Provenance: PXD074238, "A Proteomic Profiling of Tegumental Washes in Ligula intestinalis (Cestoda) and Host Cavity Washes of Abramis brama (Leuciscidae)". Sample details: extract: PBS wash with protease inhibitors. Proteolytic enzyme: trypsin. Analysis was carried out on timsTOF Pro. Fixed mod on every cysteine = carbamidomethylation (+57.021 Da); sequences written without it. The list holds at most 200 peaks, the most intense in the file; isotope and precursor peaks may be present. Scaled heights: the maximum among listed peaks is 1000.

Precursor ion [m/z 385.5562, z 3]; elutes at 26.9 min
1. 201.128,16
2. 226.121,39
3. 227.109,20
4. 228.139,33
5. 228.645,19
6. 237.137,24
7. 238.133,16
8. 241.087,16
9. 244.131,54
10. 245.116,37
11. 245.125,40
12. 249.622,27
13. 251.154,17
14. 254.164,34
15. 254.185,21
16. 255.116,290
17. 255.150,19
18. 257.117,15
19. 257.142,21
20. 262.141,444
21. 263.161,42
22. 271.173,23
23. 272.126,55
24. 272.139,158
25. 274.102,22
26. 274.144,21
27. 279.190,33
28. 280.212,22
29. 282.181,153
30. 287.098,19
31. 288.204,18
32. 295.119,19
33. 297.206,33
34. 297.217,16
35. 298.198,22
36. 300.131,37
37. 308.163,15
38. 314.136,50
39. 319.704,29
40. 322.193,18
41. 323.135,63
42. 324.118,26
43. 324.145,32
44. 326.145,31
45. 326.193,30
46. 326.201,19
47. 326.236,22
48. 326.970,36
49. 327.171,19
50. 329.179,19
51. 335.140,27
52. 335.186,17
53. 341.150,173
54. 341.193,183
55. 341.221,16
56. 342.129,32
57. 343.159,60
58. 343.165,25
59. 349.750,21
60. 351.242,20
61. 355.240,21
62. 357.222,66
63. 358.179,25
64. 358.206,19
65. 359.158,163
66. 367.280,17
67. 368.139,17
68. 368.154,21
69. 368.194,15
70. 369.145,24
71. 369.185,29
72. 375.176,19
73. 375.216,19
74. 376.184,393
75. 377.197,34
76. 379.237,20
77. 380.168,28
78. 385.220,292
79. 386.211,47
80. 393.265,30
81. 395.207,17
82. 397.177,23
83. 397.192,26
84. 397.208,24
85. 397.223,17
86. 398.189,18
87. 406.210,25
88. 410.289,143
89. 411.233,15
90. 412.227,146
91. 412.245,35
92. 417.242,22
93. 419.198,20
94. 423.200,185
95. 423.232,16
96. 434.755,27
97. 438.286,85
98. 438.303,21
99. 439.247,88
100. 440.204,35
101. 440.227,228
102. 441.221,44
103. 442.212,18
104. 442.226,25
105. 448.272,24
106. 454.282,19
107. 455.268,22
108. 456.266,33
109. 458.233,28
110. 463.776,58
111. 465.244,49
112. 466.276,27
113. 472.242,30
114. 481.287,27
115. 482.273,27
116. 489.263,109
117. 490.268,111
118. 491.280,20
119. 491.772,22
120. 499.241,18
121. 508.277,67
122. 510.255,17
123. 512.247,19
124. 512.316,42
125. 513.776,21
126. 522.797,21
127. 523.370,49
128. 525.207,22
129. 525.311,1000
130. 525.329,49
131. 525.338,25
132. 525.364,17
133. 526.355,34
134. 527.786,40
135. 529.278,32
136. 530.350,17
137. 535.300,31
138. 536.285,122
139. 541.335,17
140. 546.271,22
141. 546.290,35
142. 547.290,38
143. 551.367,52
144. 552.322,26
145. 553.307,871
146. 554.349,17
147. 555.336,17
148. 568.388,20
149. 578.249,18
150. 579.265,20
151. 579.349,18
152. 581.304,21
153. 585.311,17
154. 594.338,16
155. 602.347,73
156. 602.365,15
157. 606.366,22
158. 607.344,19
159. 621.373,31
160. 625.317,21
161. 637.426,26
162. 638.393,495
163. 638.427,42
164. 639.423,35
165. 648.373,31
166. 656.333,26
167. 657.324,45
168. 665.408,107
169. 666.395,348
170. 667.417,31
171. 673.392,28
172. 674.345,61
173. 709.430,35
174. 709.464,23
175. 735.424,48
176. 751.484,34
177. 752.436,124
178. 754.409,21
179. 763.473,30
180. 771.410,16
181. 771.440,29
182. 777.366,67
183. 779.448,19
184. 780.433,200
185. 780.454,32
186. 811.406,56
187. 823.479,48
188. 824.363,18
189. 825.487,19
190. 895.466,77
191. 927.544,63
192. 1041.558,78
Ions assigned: 262.141 = y2 +DK, 376.184 = y3 +N, 489.263 = y4 +I, 602.347 = y5 +L, 673.392 = y6 +A, 463.776 = y8(2+) +RP, 1041.558 = y9 +D, 482.273 = b4, 553.307 = b5 +A, 666.395 = b6 +L, 244.131 = y2-18, 245.116 = y2-17, 358.179 = y3-18, 359.158 = y3-17, 472.242 = y4-17, 752.436 = y7-18, 455.268 = y8-17(2+), 368.194 = b3-17, 465.244 = b4-17, 535.300 = b5-18, 536.285 = b5-17, 648.373 = b6-18, 201.128 = a2, 357.222 = a3, 525.311 = a5, 282.181 = internal PAL, 341.221 = internal LIN, 343.159 = internal IND, 438.286 = internal RPAL, 440.227 = internal DRPA
Call: LDRPALINDK 99%
Mods: none | Molecular formula: C50H87N15O16 | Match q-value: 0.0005 | Order taken from the database: R3-P4, D9-K10